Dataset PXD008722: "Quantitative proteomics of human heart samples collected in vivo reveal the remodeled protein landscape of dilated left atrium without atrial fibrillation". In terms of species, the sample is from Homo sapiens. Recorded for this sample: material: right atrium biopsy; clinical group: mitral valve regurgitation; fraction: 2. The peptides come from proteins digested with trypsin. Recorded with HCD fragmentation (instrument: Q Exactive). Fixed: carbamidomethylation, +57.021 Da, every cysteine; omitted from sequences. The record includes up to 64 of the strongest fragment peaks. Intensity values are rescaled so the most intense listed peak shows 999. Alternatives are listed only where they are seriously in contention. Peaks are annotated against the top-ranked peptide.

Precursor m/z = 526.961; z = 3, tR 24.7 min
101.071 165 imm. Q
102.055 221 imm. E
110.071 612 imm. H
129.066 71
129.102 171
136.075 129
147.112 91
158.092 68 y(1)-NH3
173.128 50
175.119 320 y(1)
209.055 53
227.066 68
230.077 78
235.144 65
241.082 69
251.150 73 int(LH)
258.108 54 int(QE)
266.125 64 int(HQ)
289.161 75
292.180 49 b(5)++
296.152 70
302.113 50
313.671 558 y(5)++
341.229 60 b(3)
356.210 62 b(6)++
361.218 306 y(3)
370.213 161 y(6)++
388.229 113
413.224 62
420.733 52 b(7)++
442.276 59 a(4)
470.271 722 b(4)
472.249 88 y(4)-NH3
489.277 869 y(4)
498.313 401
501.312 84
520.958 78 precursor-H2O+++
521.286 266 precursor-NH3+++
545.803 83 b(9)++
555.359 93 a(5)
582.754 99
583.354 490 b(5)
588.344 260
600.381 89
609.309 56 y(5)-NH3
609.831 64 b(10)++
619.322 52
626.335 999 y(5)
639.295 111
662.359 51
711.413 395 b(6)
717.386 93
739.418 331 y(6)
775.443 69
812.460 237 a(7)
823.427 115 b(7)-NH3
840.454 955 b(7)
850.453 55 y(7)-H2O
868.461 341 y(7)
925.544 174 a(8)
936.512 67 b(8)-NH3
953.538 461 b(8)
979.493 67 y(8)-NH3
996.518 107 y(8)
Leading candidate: RLAEIQELHQSVR (99%)
Mods: none
Calculated mass: 1577.8638 Da
From protein: Coiled-coil domain-containing protein 22 (CCDC22, O60826)
Protein's organism: Homo sapiens